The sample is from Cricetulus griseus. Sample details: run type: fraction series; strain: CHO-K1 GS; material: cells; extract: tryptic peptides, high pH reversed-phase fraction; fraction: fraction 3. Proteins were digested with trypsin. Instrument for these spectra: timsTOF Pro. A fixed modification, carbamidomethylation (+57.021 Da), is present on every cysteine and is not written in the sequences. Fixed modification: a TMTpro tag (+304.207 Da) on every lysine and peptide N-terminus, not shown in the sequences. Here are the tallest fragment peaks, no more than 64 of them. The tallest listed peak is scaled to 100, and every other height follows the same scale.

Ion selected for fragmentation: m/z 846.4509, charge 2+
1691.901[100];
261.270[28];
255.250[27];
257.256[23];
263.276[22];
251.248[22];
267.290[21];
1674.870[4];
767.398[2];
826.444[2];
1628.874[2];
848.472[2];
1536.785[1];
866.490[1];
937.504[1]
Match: NGQYVACGSK (confidence 90%)
Modifications: only the fixed ones; Chemical formula: C60[13C]14H120N16[15N]4O22S; Precursor error: -5.0 ppm; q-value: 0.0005; Observed mass: 1690.887 Da
Ion assignments: 826.444 (y5) | 767.398 (b4) | 937.504 (b6) | 848.472 (b5-H2O) | 1691.901 (precursor)